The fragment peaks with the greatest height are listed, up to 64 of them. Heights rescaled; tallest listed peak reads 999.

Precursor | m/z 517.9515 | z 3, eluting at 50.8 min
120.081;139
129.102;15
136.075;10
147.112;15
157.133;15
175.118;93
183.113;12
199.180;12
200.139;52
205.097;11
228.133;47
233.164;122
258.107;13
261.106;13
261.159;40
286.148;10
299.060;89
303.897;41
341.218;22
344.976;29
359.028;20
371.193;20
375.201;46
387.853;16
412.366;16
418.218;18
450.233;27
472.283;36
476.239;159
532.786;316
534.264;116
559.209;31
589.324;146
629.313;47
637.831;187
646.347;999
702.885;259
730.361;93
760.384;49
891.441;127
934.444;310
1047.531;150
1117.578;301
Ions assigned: immonium F (120.081), y1 (175.118), int. LN-CO (200.139), int. GF (205.097), int. LN (228.133), a2 (233.164), b2 (261.159), int. LNL (341.218), b3 (375.201), int. GFGR (418.218), y8 2+ (476.239), y9 2+ (532.786), y4 (534.264), y10 2+ (589.324), y11-NH3 2+ (637.831), y11 2+ (646.347), y12 2+ (702.885), y6-NH3 (730.361), y8-NH3 (934.444), y9-NH3 (1047.531)
Matches:
- FLNLLGFGRPFDR, probability 99%
Elemental formula: C74H110N20O17; Calculated monoisotopic mass: 1550.8358 Da; Mass error: -2.0 ppm; Share of listed intensity explained: 77%; Bond coverage: 7 of 12; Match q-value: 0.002; Protein match: Holocytochrome c-type synthase (PPAR00522_LOCUS6153, A0A7S0YD04); Position in protein: 221-233; Precursor neutral mass: 1550.833 Da

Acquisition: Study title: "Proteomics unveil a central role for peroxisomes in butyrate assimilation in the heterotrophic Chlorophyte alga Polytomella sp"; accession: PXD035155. This sample is of Polytomella sp. SAG 198.80 origin. Sample conditions: strain: SAG 198.80; material: cells; medium: HAP medium with acetate (1 gC/L); time: exponential growth phase. The peptides come from proteins digested with trypsin. Data acquired on Q Exactive HF.